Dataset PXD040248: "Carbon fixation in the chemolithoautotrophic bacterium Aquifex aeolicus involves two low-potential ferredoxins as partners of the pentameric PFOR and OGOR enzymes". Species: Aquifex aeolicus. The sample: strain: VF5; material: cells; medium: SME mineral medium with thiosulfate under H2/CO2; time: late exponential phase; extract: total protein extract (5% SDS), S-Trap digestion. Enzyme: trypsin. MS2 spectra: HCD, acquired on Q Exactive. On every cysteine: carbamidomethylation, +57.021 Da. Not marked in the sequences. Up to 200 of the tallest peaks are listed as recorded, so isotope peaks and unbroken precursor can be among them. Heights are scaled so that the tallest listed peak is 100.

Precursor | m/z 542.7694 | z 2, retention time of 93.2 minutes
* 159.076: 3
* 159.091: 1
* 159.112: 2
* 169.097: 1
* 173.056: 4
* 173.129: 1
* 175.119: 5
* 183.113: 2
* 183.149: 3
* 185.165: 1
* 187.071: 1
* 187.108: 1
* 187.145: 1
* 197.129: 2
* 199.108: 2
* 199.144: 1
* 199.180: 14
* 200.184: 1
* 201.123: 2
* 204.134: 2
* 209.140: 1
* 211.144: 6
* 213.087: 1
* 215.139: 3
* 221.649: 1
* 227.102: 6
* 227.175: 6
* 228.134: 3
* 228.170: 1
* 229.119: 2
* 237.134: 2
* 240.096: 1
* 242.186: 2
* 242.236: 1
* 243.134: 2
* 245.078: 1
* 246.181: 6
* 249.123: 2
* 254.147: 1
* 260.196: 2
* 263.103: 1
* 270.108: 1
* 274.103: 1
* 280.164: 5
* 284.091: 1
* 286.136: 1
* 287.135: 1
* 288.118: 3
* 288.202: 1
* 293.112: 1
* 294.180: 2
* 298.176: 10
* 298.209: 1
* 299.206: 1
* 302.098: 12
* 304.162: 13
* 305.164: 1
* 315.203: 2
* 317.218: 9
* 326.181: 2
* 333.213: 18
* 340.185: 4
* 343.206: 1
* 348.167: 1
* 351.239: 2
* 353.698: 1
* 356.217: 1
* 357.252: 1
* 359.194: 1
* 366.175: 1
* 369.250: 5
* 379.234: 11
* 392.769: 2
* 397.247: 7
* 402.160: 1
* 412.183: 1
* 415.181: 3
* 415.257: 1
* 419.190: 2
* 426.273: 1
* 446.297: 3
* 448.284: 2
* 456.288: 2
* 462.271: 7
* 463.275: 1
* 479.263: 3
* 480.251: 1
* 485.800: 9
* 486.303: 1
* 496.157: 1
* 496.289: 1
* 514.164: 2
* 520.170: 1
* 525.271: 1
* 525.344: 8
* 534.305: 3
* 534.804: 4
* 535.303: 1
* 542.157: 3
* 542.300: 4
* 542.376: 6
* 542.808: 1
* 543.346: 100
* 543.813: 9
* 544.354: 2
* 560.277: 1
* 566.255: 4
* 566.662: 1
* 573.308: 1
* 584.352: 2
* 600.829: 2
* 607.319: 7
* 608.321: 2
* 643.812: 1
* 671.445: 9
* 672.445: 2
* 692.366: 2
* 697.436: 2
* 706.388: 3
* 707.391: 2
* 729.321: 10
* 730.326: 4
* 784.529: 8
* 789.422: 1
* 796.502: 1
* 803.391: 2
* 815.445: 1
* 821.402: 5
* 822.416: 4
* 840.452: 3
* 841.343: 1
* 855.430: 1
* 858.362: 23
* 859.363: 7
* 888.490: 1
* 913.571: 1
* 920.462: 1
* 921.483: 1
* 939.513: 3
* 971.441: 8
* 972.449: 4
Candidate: ILEYFDER
Match confidence: very strong, 99%
PTMs: none; Theoretical neutral mass: 1083.5237 Da; Bond coverage: 7 of 7; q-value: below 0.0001; From protein: Type II/III secretion system secretin-like domain-containing protein (aq_585, O66850); Location: 45-52; Residues the ladder does not order: none
What each peak is:
y1 175.119
y2 304.162
y3 419.190
y4 566.255
y5 729.321
y6 858.362
y7 971.441
b2 227.175
b3 356.217
y2-NH3 287.135
y3-NH3 402.160
y6-NH3 841.343
a2 199.180
a2 isotope 200.184
y2 isotope 305.164
y5 isotope 730.326
y6 isotope 859.363
y7 isotope 972.449